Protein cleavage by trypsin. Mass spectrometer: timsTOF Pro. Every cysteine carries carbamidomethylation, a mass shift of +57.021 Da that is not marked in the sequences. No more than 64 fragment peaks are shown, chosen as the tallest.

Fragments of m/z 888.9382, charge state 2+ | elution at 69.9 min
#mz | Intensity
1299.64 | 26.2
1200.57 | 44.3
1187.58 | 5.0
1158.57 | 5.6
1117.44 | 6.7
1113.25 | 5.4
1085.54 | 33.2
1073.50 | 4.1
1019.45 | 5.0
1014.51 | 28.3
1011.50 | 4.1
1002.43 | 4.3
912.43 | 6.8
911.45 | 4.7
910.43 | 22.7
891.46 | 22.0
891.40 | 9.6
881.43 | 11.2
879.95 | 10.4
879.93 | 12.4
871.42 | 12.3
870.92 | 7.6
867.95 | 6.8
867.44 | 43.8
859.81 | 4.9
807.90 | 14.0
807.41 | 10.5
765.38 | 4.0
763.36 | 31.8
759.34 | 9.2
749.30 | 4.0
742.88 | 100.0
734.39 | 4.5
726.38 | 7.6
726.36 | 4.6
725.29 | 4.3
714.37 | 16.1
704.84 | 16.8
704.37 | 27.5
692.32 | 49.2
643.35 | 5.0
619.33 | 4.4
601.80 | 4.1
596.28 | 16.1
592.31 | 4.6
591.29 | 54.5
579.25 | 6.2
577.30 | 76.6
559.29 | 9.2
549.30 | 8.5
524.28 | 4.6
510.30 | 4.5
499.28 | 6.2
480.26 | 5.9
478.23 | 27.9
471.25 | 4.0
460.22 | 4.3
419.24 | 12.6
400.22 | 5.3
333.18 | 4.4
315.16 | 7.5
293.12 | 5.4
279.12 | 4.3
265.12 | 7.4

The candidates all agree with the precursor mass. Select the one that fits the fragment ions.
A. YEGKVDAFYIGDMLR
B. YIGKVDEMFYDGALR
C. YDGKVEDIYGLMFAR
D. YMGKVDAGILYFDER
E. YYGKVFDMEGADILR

Choice A (YEGKVDAFYIGDMLR). Matching b and y ions: 18 for A, 1 for B, 3 for C, 1 for D and 1 for E.

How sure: 0.99
Fragment assignments:
265.12 → a2
293.12 → b2
315.16 → int. EGK
419.24 → y3
460.22 → b4-H2O
478.23 → b4
549.30 → a5
559.29 → b5-H2O
577.30 → b5
591.29 → y5
692.32 → b6
704.37 → y6
714.37 → y12^2
742.88 → y13^2
763.36 → b7
807.41 → y14^2
807.90 → y14^2 isotope
867.44 → y7
879.93 → p-H2O^2
910.43 → b8
1014.51 → y8
1073.50 → b9
1085.54 → y9
1200.57 → y10
1299.64 → y11